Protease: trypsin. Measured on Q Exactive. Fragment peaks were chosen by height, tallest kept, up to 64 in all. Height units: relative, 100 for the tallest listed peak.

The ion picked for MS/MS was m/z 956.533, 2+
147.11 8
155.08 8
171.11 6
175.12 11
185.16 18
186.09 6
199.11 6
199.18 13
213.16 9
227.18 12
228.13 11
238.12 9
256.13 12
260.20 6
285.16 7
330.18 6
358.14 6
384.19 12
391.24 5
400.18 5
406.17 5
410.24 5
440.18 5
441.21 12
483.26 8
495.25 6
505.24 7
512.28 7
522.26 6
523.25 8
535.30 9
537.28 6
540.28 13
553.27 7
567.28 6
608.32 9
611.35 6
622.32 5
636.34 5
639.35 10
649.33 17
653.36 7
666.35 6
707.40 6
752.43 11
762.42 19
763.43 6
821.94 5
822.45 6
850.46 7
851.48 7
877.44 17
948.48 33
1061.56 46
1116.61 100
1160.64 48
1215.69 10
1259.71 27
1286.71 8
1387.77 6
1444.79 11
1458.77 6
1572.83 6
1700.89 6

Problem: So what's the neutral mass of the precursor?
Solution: Taking the proton mass 1.00728 off the m/z and then multiplying by 2 gives 1911.051 Da.

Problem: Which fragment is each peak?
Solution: 147.11 -> y1 | 155.08 -> internal GP | 171.11 -> internal PT-CO | 185.16 -> a2 | 186.09 -> internal GQ | 199.11 -> internal PT | 213.16 -> b2 | 228.13 -> internal QV | 238.12 -> internal GPT-H2O | 256.13 -> internal GPT | 260.20 -> y2 | 285.16 -> internal GQV | 384.19 -> internal PTGQ | 391.24 -> y3 | 400.18 -> internal DING | 483.26 -> internal PTGQV | 535.30 -> y5 | 636.34 -> b7-NH3 | 649.33 -> y6 | 653.36 -> b7 | 752.43 -> b8 | 762.42 -> y7 | 821.94 -> y16 2+ | 822.45 -> y16 2+ 13C | 850.46 -> y17 2+ | 877.44 -> y8 | 948.48 -> y9 | 1061.56 -> y10 | 1160.64 -> y11 | 1259.71 -> y12 | 1387.77 -> y13 | 1444.79 -> y14

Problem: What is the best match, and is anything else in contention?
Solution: LVGPTGQVVLADINGSMLK, probability 0.99

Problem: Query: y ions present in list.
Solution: y1, y2, y3, y5, y6, y7, y8, y9, y10, y11, y12, y13, y14, y16 and y17.